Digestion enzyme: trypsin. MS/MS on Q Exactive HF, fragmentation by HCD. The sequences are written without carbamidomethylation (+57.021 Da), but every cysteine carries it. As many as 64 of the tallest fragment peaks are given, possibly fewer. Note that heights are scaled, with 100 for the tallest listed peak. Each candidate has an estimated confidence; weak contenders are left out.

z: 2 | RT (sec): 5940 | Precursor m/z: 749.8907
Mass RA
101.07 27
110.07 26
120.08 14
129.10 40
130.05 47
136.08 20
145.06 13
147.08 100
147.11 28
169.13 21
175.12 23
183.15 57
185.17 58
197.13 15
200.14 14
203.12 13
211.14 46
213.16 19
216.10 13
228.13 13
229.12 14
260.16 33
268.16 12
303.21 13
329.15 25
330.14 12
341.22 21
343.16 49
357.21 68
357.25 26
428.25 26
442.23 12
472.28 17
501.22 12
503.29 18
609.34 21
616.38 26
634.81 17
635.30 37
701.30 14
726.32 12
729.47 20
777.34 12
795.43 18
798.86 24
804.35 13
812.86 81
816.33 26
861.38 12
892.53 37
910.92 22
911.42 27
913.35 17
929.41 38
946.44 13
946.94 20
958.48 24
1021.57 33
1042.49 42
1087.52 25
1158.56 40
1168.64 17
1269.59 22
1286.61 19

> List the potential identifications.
{"LVQAEYWHDPIK": 0.99}

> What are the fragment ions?
101.07,imm Q
110.07,imm H
129.10,y1-H2O
136.08,imm Y
147.11,y1
185.17,a2
213.16,b2
329.15,internal QAE
341.22,b3
357.25,y3
472.28,y4
609.34,y5
634.81,y10-H2O²⁺
635.30,y10-NH3²⁺
958.48,y7
1087.52,y8
1158.56,y9
1269.59,y10-NH3
1286.61,y10

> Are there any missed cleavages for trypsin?
No site was missed.